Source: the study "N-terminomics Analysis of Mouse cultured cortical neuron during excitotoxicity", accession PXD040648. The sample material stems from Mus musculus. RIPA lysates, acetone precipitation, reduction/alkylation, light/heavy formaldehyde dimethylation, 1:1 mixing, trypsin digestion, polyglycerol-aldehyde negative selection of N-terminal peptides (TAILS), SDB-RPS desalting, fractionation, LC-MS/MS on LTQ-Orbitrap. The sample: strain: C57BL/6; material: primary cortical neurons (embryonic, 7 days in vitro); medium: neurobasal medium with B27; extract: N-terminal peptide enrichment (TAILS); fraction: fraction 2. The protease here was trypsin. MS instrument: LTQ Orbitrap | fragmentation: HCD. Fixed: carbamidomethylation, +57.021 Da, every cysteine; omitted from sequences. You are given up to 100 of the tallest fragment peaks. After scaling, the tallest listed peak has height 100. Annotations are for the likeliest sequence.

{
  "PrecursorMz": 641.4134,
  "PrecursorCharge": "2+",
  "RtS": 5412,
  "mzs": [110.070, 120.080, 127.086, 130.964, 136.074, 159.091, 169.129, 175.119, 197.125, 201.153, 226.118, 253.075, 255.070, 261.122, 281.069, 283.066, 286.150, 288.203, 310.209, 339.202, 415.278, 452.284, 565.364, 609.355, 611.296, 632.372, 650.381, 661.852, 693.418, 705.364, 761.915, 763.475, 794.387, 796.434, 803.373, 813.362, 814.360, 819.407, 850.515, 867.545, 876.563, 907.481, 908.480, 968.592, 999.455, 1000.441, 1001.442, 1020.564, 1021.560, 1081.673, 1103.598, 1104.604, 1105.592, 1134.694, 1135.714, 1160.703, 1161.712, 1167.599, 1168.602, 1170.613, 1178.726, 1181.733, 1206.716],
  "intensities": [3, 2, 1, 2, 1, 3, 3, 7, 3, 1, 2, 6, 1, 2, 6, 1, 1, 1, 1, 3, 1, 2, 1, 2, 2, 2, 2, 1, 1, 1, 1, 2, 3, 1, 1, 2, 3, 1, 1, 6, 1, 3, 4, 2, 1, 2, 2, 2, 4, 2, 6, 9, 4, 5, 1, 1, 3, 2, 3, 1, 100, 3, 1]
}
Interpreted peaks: y1 = 175.12; b2 = 201.15; internal PQ = 226.12; y2-NH3 = 286.15; internal PQL = 339.20; b4 = 415.28; internal PQLL = 452.28; y7-NH3 = 850.52; y7 = 867.55; y8 = 968.59; y9 = 1081.67; y10-H2O = 1160.70; y10-NH3 = 1161.71; y10 = 1178.73
Peptide call: [Dimethyl:2H(4)]-APLTPQLLLQR (confidence 90%)
Mods: a deuterated dimethyl label on the N-terminus
Precursor mass error: +0.3 ppm
Share of listed intensity explained: 53%
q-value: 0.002
Protein: Leucine-rich repeat and WD repeat-containing protein 1 (LRWD1, Q8BUI3)
Residues: 2-12
Species: Mus musculus
Precursor neutral mass: 1280.812 Da
Stretches of unproven order: P5-Q10